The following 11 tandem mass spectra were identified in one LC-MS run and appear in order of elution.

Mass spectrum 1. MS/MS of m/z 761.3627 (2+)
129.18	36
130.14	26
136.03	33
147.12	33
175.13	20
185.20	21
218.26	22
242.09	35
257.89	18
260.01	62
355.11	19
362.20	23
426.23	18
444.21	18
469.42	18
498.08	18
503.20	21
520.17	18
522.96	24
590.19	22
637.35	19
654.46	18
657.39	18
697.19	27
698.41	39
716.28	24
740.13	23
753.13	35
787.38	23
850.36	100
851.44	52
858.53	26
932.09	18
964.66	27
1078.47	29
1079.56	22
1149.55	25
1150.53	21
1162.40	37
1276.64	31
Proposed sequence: DGSLANNPYSGDLAK
Assignment confidence: 0.99
Share of listed intensity explained: 53%
Peak labels: 129.18 y1-H2O, 136.03 imm. Y, 147.12 y1, 218.26 y2, 242.09 b3-H2O, 260.01 b3, 355.11 b4-H2O, 426.23 b5-H2O, 444.21 b5, 503.20 y5, 590.19 y6, 850.36 y8, 851.44 y8 M+1, 964.66 y9, 1078.47 y10, 1079.56 y10 M+1, 1149.55 y11, 1150.53 y11 M+1

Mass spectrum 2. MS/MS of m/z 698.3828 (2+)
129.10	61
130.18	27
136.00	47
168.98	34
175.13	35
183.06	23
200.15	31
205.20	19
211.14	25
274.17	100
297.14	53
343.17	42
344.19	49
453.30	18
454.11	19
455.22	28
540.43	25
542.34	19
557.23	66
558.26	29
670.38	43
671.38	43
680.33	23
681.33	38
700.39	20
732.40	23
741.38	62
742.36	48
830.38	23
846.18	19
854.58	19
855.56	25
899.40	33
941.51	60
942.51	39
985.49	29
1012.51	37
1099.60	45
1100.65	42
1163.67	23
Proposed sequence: PAQSASLALPADVR
Assignment confidence: 0.99
Share of listed intensity explained: 46%
Peak labels: 168.98 b2, 175.13 y1, 274.17 y2, 297.14 b3, 455.22 b5, 542.34 b6, 557.23 y5, 558.26 y5 M+1, 670.38 y6, 741.38 y7, 854.58 y8, 941.51 y9, 942.51 y9 M+1, 1012.51 y10, 1099.60 y11

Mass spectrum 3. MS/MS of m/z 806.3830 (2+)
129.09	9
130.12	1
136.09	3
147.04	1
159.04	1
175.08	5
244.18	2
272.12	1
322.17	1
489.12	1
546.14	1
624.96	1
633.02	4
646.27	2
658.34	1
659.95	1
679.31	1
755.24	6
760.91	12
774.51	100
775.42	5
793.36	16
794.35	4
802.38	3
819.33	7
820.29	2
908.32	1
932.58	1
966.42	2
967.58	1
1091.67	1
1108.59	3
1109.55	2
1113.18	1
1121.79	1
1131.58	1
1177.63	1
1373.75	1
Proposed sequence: M[Oxidation]AERAEDFPNLFR
Assignment confidence: 0.99
Share of listed intensity explained: 23%
From protein: acetyl-CoA carboxylase (LOC108715603, A0A1L8HZX3)
Species: Xenopus laevis
Peak labels: 175.08 y1, 322.17 y2, 633.02 y10^2+, 793.36 y6, 794.35 y6 M+1, 802.38 b7-NH3, 819.33 b7, 820.29 b7 M+1, 1108.59 y9, 1109.55 y9 M+1

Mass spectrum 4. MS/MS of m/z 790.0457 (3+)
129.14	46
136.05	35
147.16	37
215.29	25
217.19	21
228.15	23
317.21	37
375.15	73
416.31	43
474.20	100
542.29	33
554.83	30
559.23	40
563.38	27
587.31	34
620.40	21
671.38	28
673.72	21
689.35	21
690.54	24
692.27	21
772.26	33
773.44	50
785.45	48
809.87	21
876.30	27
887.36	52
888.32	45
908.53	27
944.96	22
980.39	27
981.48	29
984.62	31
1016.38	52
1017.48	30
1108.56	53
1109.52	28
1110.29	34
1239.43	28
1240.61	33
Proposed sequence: EFRFEPSSQMIEAQEGQNLK
Assignment confidence: 0.90
Share of listed intensity explained: 33%
Peak labels: 147.16 y1, 217.19 b3^2+, 554.83 b9^2+, 559.23 y5, 620.40 b10^2+, 692.27 b5-NH3, 876.30 b7-NH3, 887.36 y8, 980.39 b8, 1016.38 y9, 1017.48 y9 M+1, 1108.56 b9, 1109.52 b9 M+1, 1239.43 b10

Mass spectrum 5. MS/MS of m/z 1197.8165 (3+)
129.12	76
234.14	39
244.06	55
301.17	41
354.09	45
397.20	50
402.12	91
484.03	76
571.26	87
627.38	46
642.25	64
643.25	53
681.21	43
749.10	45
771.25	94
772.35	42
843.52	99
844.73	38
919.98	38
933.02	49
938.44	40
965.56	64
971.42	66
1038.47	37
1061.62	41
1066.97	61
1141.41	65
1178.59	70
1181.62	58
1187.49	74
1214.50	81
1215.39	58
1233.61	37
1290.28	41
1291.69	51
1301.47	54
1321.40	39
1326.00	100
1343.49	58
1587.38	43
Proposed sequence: NGETPQAGPIGMEGEEYDEDEENEEAEASSYSK
Assignment confidence: 0.90
Share of listed intensity explained: 43%
From protein: Vacuolar protein sorting-associated protein VTA1 homolog (vta1.L, Q66IX6)
Species: Xenopus laevis
Peak labels: 129.12 y1-H2O, 234.14 y2, 301.17 b3, 397.20 y3, 402.12 b4, 571.26 y5, 627.38 b6, 642.25 y6, 771.25 y7, 772.35 y7 M+1, 938.44 b18^2+, 965.56 b10, 971.42 y9, 1214.50 y11, 1215.39 y11 M+1, 1343.49 y12

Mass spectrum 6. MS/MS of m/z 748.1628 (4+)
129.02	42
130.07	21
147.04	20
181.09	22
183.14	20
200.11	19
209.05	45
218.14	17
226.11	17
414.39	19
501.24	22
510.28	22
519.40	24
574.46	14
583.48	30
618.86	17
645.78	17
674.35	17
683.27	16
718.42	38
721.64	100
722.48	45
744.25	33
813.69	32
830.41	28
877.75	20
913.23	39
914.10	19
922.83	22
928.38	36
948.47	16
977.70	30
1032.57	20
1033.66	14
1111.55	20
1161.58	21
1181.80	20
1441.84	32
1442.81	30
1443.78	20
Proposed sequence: HAYEKPTPIQAQAIPAIMSGRDLIGIAK
Assignment confidence: 0.90
Share of listed intensity explained: 56%
Peak labels: 129.02 y1-H2O, 147.04 y1, 181.09 a2, 200.11 y2-H2O, 209.05 b2, 218.14 y2, 414.39 b7^2+, 501.24 y5 or b4, 519.40 b9^2+ or y15^3+, 583.48 b10^2+, 618.86 b11^2+, 718.42 b13^2+, 721.64 y14^2+, 813.69 y16^2+, 830.41 b23^3+ or y24^3+, 877.75 y17^2+, 913.23 y18^2+, 1441.84 y14, 1442.81 y14 M+1

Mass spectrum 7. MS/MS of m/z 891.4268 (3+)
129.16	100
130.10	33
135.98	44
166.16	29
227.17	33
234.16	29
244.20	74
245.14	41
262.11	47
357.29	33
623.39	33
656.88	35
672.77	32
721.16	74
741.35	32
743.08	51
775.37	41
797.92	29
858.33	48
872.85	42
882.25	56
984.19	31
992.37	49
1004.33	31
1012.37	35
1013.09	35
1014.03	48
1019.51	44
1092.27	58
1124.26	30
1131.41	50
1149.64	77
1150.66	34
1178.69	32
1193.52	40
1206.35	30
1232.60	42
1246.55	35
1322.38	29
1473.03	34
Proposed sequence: FNLDGTAERPMPPPDVDYPLDGQK
Assignment confidence: 0.90
Share of listed intensity explained: 36%
Peak labels: 129.16 y1-H2O, 135.98 imm. Y, 234.16 a2, 262.11 b2, 672.77 y12^2+, 721.16 y13^2+, 1013.09 y18^2+, 1092.27 y20^2+, 1149.64 y21^2+ or y10, 1206.35 y22^2+, 1232.60 b11, 1246.55 y11

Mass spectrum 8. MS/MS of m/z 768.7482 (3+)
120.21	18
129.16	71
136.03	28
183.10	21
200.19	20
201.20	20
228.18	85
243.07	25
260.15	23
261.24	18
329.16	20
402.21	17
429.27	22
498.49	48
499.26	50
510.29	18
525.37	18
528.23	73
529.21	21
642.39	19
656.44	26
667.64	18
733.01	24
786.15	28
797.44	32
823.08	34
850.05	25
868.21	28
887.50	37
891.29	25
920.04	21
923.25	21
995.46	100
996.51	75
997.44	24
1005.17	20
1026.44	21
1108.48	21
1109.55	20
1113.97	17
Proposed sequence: LNVEAELVQEALPQELPHFK
Assignment confidence: 0.90
Share of listed intensity explained: 46%
Peak labels: 120.21 imm. F, 129.16 y1-H2O, 200.19 a2, 228.18 b2, 498.49 y8^2+, 499.26 a5 or b9^2+, 510.29 b5-NH3 or y4-H2O, 528.23 y4, 529.21 y4 M+1, 656.44 b6, 868.21 b8, 995.46 y8, 1108.48 y9

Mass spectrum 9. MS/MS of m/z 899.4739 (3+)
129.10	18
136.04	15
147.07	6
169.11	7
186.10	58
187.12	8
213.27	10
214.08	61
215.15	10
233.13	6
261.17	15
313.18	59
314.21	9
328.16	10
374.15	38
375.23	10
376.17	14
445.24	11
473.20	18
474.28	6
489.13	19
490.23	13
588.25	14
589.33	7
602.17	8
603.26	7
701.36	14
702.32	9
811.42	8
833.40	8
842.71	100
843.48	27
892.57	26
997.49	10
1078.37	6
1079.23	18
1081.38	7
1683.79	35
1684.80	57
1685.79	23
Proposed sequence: NVVIDPYLVPGGGASEMSVAHILTEK
Assignment confidence: 0.90
Share of listed intensity explained: 52%
Peak labels: 129.10 y1-H2O, 136.04 imm. Y, 147.07 y1, 186.10 a2, 214.08 b2, 313.18 b3, 473.20 y4-NH3, 474.28 y4-NH3 M+1, 490.23 y4, 811.42 y7, 833.40 y17-H2O^2+, 842.71 y17^2+, 997.49 y9, 1078.37 y21^2+, 1683.79 y17

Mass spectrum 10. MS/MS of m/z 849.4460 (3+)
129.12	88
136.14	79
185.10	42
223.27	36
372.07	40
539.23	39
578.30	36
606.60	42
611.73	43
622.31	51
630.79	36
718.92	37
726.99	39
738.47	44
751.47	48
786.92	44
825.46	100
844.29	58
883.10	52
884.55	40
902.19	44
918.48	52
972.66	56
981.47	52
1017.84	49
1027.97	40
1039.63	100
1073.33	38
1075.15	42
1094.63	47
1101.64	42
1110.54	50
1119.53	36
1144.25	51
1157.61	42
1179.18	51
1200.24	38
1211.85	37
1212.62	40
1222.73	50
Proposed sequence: NQEHLAAELSELTATISHLEIAR
Assignment confidence: 0.90
Share of listed intensity explained: 33%
From protein: Moesin isoform X1 (msn.S, A0A1L8F270)
Species: Xenopus laevis
Peak labels: 372.07 b3, 606.60 y11^2+, 611.73 b11^2+, 622.31 b5, 718.92 b13^2+, 738.47 y6, 825.46 y7, 1039.63 y9, 1094.63 b20^2+, 1110.54 y10, 1211.85 y11, 1222.73 b11

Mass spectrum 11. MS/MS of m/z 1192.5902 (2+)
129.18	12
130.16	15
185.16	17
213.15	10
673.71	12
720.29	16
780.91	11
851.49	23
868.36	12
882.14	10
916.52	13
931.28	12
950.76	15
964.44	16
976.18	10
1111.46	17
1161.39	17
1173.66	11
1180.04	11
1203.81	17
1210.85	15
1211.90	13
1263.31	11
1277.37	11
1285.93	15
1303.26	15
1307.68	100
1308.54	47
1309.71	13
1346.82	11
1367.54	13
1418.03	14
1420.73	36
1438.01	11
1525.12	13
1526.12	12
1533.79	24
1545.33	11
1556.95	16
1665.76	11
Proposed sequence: LAMQEFMILPVGADSFKEAMR
Assignment confidence: 0.90
Share of listed intensity explained: 45%
Peak labels: 185.16 b2, 720.29 b6, 851.49 b7 or y7-NH3, 868.36 y7, 964.44 b8, 1111.46 y10, 1307.68 y12, 1308.54 y12 M+1, 1420.73 y13, 1533.79 y14

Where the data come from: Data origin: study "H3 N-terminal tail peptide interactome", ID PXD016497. Sample: Xenopus laevis. Experimental condition: material: egg extract; extract: biotinylated H3.3 N-terminal tail peptide pull-down, streptavidin beads. Cleavage enzyme: trypsin. Acquired on Orbitrap Fusion with HCD. Expect fragment mass errors of up to 0.5 m/z.